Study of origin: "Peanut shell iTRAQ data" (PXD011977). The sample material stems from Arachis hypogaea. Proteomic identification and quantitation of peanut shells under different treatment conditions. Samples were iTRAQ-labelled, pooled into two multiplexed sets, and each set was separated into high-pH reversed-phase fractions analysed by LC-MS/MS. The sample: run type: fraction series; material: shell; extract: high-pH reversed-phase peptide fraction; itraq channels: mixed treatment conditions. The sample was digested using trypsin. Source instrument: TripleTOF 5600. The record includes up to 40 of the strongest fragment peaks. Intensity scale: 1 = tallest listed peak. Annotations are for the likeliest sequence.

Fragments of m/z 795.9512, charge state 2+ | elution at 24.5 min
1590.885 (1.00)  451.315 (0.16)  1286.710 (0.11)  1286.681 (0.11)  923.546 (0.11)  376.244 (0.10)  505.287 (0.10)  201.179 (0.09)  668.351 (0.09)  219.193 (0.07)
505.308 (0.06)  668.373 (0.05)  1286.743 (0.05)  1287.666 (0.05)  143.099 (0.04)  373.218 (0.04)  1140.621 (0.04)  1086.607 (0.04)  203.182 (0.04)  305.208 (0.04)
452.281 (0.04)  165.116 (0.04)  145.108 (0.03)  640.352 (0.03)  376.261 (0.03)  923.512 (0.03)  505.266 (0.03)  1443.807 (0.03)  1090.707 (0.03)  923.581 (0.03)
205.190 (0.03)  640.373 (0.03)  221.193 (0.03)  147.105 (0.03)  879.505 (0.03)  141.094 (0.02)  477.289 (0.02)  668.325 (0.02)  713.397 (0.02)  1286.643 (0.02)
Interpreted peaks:
m/z 451.315: y1
m/z 923.546: y5
m/z 1086.607: y6
m/z 376.244: b1
m/z 505.287: b2
m/z 668.351: b3
m/z 477.289: a2
m/z 640.352: a3
m/z 1590.885: prec
m/z 305.208: intact tag
Peptide call: (itraq8)-AEYPIFDK(itraq8), 99%
Calculated monoisotopic mass: 1589.8915 Da | Mass error: -2.3 ppm | Neutral mass: 1589.888 Da | Stretches of unproven order: P4-D7